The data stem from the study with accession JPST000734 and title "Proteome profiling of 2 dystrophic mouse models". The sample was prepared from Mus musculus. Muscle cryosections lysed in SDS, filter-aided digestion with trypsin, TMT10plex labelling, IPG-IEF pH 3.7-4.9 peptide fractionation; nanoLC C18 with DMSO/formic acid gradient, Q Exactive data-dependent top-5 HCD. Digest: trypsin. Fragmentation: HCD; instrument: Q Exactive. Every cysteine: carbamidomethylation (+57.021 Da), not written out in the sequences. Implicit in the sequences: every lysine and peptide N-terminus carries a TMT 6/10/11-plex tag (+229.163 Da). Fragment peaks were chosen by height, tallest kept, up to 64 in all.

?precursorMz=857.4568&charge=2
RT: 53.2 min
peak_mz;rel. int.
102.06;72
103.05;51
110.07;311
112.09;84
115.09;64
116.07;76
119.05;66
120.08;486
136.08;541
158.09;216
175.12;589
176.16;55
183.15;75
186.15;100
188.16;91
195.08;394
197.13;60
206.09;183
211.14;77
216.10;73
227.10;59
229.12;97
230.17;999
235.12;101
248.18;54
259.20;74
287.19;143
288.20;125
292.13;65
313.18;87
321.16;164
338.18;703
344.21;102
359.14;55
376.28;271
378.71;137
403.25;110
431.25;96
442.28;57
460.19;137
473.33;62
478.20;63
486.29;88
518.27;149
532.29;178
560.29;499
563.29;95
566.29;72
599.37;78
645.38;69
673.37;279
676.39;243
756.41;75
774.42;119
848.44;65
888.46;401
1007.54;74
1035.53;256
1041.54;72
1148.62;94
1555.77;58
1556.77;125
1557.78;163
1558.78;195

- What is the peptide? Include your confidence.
  GGSEITNFIVEYR
Estimated confidence: secure
Could also be: none

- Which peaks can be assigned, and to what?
  imm E (102.06) | imm R-NH3 (112.09) | imm F (120.08) | imm Y (136.08) | y1-NH3 (158.09) | y1 (175.12) | int(TN) (216.10) | int(VE) (229.12) | tag ion (230.17) | a1 (259.20) | b1 (287.19) | y2-NH3 (321.16) | y2 (338.18) | b2 (344.21) | a3 (403.25) | b3 (431.25) | a4 (532.29) | b4 (560.29) | y4 (566.29) | a5 (645.38) | b5 (673.37) | b6-H2O (756.41) | b6 (774.42) | parent-H2O²⁺ (848.44) | b7 (888.46) | a8 (1007.54) | b8 (1035.53) | y8 (1041.54) | b9 (1148.62)